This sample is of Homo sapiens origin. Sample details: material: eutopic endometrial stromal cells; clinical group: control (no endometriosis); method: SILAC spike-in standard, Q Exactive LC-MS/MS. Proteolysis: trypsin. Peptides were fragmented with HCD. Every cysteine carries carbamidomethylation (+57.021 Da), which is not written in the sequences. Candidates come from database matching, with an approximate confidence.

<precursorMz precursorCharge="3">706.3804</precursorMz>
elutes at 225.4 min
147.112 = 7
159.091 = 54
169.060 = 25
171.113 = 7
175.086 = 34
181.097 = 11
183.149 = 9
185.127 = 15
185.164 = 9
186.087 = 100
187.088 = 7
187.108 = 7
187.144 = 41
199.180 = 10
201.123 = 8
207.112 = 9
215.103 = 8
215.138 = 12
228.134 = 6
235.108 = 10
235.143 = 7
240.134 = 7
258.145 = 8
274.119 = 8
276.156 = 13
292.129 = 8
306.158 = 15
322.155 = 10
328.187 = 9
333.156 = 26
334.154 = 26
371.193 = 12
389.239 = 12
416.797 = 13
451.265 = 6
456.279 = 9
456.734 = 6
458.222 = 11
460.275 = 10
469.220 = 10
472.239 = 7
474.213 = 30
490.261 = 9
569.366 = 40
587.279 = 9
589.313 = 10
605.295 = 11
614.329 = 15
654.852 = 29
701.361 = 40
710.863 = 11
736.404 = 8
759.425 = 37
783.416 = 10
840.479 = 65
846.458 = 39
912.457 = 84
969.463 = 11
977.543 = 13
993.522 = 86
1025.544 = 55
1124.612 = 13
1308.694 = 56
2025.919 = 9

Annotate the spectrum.
| m/z | ion |
|---|---|
| 147.112 | y1 |
| 187.144 | a2 |
| 215.138 | b2 |
| 258.145 | y2-H2O |
| 274.119 | internal-FSG-H2O |
| 276.156 | y2 |
| 292.129 | internal-FSG |
| 371.193 | internal-GIEA |
| 389.239 | y3 |
| 451.265 | b4 |
| 456.734 | b8++ |
| 460.275 | y4 |
| 589.313 | y5 |
| 614.329 | b5 |
| 701.361 | b6 |
| 759.425 | y7 |
| 846.458 | y8 |
| 912.457 | b8 |
| 993.522 | y9 |
| 1025.544 | b9 |
| 1124.612 | b10 |

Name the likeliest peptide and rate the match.
TIVHYSPNLVFSGIEAIQ(+0.98)K - almost certain, 99%

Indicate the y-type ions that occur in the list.
y1, y2, y3, y4, y5, y7, y8 and y9.

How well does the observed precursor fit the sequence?
The computed m/z is 706.3808; the error is therefore -0.5 ppm.